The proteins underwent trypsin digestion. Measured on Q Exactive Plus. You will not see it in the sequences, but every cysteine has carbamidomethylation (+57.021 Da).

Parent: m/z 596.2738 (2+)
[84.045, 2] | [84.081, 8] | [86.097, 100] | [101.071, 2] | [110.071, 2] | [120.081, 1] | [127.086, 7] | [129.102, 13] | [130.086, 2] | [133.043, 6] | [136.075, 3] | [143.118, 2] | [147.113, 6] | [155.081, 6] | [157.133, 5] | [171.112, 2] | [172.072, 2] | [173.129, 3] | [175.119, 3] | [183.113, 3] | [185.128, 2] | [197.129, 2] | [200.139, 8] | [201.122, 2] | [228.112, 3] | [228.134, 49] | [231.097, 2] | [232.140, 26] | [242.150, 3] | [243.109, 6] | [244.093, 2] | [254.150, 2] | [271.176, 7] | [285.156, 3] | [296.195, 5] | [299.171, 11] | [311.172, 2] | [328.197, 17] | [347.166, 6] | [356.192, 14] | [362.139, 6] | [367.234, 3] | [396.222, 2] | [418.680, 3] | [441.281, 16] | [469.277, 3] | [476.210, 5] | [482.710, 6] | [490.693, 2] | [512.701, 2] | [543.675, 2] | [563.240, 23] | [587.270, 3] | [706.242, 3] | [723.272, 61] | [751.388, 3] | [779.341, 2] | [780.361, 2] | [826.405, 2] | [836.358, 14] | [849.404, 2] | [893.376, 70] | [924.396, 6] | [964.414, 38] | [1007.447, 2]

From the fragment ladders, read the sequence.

The precursor ion at m/z 596.2738 carries charge 2+, so its neutral mass is 1190.533 Da.

y series, C-terminal residue first, counted from water plus a proton (19.018):
y1 175.119: +156.101 = R
y2 232.140: +57.021 = G
y3 347.166: +115.026 = D
y4 476.210: +129.044 = E
y5 563.240: +87.030 = S
y6 723.272: +160.032 = C(+57.02)
y7 836.358: +113.086 = L/I
y8 893.376: +57.018 = G
y9 964.414: +71.038 = A
From the last y ion to the whole peptide (MH+): 227.13 = a gap that may be A + R, or L/I + N, or Q + V (this step gives no order)

With a proton (1.007) as the starting point, the b ladder from the N-terminus reads:
b ion 228.134: +227.127 = a gap that may be A + R, or L/I + N, or Q + V (this step gives no order)
b ion 299.171: +71.037 = A
b ion 356.192: +57.021 = G
b ion 469.277: +113.085 = L/I

Sequence with mass gaps: <gap 227.127>AGLCSEDGR. I and L are not distinguished.

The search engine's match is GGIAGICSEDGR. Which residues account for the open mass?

227.127 Da is GGI, whose residues add up to 227.127.
Whole peptide: calculated 1190.535 Da, measured 1190.533.

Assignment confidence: very high, 99%
Peak identities:
Imm-E-H2O	84.045
Imm-L/I	86.097
Imm-C(cam)	133.043
internal GI-CO	143.118
internal IA-CO	157.133
internal GI	171.112
y1+	175.119
internal IA	185.128
a3+	200.139
b3+	228.134
y2+	232.140
internal GIA	242.150
a4+	271.176
b4+	299.171
a5+	328.197
y3+	347.166
b5+	356.192
y6++	362.139
y7++	418.680
a6+	441.281
b6+	469.277
y4+	476.210
y9++	482.710
y5+	563.240
parent-H2O++	587.270
y6-NH3+	706.242
y6+	723.272
y7+	836.358
y8+	893.376
y9+	964.414